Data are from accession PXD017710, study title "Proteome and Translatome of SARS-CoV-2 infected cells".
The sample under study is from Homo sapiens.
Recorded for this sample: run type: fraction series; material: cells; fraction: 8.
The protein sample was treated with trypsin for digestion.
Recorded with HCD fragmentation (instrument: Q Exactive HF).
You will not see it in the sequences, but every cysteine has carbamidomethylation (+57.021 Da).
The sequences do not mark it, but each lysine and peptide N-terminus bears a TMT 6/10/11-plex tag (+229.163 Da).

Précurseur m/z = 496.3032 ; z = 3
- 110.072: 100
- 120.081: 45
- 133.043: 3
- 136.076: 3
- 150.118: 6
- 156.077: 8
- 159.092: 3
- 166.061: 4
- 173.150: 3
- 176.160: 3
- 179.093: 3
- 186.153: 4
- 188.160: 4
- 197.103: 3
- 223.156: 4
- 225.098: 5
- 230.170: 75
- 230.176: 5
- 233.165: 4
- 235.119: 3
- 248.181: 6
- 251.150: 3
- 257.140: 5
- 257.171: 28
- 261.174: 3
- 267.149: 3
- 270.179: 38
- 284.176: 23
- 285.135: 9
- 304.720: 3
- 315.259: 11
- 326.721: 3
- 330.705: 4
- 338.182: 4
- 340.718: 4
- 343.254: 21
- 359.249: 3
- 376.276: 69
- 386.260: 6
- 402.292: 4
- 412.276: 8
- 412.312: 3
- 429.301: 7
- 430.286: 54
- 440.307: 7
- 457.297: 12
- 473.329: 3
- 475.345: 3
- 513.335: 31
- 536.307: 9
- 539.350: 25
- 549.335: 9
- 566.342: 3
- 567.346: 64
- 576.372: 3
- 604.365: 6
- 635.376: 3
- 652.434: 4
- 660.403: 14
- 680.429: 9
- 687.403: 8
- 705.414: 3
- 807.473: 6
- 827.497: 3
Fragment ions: 110.072 is immonium H | 120.081 is immonium F | 197.103 is int(SH-CO) | 223.156 is int(HL-CO) | 225.098 is int(SH) | 230.170 is whole tag | 251.150 is int(HL) | 257.140 is int(FH-CO) | 257.171 is y2^2 | 284.176 is b3^2 | 285.135 is int(FH) | 315.259 is a1 | 330.705 is y3^2 | 338.182 is int(SHL) | 340.718 is b4^2 | 343.254 is b1 | 359.249 is y1-NH3 | 376.276 is y1 | 402.292 is a2 | 412.276 is b2-H2O | 430.286 is b2 | 513.335 is y2 | 539.350 is a3 | 549.335 is b3-H2O | 567.346 is b3 | 652.434 is a4 | 660.403 is y3 | 680.429 is b4 | 807.473 is y4 | 827.497 is b5
Peptide matches:
1. ISHLFFHK (99%)
PTMs: only the fixed ones
Chemical formula: C67[13C]8H113N15[15N]2O14
Calculated mass: 1485.8862 Da
Intensity explained: 77%
Protein's organism: Homo sapiens